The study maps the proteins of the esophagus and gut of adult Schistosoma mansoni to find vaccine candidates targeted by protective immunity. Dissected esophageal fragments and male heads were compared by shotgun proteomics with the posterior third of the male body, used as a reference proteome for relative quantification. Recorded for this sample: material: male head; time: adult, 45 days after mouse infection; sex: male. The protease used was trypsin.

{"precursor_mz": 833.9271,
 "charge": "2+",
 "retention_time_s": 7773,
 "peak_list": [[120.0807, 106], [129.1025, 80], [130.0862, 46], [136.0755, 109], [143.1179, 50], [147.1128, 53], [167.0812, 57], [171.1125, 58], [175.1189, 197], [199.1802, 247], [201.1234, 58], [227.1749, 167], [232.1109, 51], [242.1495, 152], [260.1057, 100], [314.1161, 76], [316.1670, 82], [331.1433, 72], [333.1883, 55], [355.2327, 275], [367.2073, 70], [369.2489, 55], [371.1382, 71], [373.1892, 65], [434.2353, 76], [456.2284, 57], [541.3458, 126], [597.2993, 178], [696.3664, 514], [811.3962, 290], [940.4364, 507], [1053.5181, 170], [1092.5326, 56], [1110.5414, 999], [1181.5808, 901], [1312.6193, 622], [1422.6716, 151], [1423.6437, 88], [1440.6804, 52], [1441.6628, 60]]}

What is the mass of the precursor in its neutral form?
From (m/z − 1.00728) × 2 we get 1665.840 Da.

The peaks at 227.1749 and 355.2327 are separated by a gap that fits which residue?
Observed 128.0578, residue mass 128.0586, matched to glutamine (Q).

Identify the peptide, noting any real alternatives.
1. LLQMAGIEDVYTSAR (0.99)

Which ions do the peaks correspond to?
1110.5414 y10+, 1181.5808 y11+, 1312.6193 y12+, 696.3664 y6+, 940.4364 y8+, 811.3962 y7+, 355.2327 b3+, 199.1802 a2+, 175.1189 y1+, 597.2993 y5+, 1053.5181 y9+, 227.1749 b2+, 242.1495 int. LQ, 1422.6716 y13-H2O+, 136.0755 immonium Y, 260.1057 int. QM, 1423.6437 y13-NH3+, 434.2353 y4+, 331.1433 int. QMA, 373.1892 int. LQM, 171.1125 int. GI, 1092.5326 y10-H2O+, 333.1883 y3+, 1440.6804 y13+, 232.1109 int. QM-CO, 143.1179 int. GI-CO